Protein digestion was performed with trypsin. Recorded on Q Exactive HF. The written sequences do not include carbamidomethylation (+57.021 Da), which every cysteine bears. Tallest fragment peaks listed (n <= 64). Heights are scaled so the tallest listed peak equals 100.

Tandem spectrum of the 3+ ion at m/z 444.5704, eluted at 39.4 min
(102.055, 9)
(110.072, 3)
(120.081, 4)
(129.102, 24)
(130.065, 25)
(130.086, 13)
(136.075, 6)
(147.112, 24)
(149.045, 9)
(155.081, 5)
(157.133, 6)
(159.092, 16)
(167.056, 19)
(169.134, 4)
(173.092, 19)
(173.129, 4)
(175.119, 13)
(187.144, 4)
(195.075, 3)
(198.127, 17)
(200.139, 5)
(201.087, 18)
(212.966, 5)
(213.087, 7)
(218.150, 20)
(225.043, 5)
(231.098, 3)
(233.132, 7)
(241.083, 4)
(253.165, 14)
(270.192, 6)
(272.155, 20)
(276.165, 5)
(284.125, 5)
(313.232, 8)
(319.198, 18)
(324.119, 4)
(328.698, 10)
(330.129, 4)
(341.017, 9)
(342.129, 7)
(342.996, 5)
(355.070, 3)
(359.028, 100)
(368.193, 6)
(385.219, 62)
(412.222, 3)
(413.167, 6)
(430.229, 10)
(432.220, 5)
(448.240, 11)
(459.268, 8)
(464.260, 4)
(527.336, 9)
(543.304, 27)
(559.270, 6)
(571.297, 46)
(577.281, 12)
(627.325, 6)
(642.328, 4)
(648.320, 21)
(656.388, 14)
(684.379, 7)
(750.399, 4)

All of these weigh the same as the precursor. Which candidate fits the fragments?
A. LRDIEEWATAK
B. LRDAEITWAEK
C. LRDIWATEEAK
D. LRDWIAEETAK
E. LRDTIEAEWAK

D. Number of matched b and y ions: 5 for A, 3 for B, 7 for C, 10 for D and 4 for E.

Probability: 99%
Peaks accounted for: 102.055: Imm-E, 129.102: y1-H2O, 130.086: y1-NH3, 147.112: y1, 159.092: Imm-W, 200.139: y2-H2O, 218.150: y2, 253.165: b2-NH3, 270.192: b2, 319.198: y3, 330.129: internal AEE, 368.193: b3-NH3, 385.219: b3, 430.229: y4-H2O, 448.240: y4, 543.304: a4, 559.270: y5-H2O, 571.297: b4, 577.281: y5, 648.320: y6, 656.388: a5, 684.379: b5